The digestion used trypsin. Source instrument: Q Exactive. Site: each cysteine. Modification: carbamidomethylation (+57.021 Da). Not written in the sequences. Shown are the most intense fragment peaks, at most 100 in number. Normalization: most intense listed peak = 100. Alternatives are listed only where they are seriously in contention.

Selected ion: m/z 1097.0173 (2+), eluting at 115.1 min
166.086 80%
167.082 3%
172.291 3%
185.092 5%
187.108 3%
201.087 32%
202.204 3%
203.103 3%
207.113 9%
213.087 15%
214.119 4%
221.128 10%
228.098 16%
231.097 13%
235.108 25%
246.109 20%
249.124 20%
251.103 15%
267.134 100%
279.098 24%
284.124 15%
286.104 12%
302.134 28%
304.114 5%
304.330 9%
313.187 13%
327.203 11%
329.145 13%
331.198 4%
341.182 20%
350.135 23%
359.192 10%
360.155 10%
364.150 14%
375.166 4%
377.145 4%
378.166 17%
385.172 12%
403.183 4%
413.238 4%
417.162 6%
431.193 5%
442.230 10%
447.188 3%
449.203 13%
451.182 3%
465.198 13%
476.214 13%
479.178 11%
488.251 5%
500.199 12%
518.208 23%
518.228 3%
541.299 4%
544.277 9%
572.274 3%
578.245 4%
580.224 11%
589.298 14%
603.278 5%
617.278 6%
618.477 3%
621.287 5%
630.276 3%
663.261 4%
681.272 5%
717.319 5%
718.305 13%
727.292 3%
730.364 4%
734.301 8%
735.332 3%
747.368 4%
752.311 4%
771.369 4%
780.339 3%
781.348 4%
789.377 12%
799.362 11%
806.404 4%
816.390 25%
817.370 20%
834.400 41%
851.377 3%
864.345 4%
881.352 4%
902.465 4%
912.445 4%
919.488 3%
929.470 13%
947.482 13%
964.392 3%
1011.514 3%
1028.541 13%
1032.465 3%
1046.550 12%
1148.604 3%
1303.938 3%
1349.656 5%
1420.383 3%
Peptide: SGTIFDNVLVTDSVDYAETF
Certainty: 99%
Next best: none
Precursor mass error: +1.8 ppm; Cleavages seen: 11 of 19; Cleavage: one end was not made by the enzyme
Peak annotations: 166.09 y1 | 187.11 int(SV) | 201.09 int(AE) | 203.10 int(ET-CO) | 207.11 int(YA-CO) | 213.09 int(ET-H2O) | 214.12 int(NV) | 228.10 b3-H2O | 231.10 int(ET) | 235.11 int(YA) | 246.11 b3 | 249.12 y2-H2O | 251.10 int(DY-CO) | 267.13 y2 | 279.10 int(DY) | 284.12 int(DSV-H2O) | 286.10 int(TDS-H2O) | 302.13 int(DSV) | 304.11 int(TDS) | 327.20 int(NVL) | 329.15 int(DNV) | 331.20 a4 | 341.18 b4-H2O | 350.14 int(DYA) | 359.19 b4 | 364.15 int(YAE) | 377.15 int(FDN) | 378.17 y3-H2O | 403.18 int(VTDS) | 417.16 int(DSVD) | 442.23 int(DNVL) | 449.20 y4-H2O | 465.20 int(SVDY) | 476.21 int(FDNV) | 479.18 int(DYAE) | 488.25 b5-H2O | 603.28 b6-H2O | 621.29 b6 | 630.28 y5 | 717.32 b7-H2O | 718.31 b7-NH3 | 727.29 y6-H2O | 735.33 b7 | 806.40 a8 | 816.39 b8-H2O | 817.37 b8-NH3 | 834.40 b8 | 919.49 a9 | 929.47 b9-H2O | 947.48 b9 | 1028.54 b10-H2O | 1046.55 b10 | 1349.66 b13